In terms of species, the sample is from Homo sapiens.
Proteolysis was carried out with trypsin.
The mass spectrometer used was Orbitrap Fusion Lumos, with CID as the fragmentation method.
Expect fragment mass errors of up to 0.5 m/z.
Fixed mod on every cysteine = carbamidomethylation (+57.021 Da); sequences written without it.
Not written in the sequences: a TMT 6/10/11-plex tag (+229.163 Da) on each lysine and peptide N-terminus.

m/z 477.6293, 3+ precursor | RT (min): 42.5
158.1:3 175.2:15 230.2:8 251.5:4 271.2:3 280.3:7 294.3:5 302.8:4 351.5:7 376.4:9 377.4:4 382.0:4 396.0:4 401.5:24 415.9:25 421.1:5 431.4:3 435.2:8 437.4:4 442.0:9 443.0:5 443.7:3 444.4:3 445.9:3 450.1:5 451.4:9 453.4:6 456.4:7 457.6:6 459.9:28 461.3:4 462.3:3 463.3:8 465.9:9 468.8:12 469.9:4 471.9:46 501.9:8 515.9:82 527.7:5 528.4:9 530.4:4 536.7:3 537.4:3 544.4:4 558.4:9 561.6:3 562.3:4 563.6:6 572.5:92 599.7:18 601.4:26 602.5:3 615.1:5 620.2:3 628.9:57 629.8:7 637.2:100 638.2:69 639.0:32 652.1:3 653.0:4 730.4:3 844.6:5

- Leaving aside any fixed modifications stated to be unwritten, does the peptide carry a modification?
  None to report.

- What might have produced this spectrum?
  KNEAELLR (99%)

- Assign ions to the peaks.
  175.2 = y1, 401.5 = y3, 415.9 = b3^2, 451.4 = b4^2, 471.9 = prec-H2O^3, 515.9 = b5^2, 530.4 = y4, 572.5 = b6^2, 601.4 = y5, 602.5 = y5 M+1, 628.9 = b7^2, 730.4 = y6, 844.6 = y7

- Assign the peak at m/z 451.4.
  At m/z 451.4: b4^2, corresponding to the first 4 residues (KNEA), charge 2+.

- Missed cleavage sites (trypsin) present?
  1 missed: after K1.

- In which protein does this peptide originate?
  Leucine zipper putative tumor suppressor 1 (LZTS1, Q9Y250), residues 458 to 465.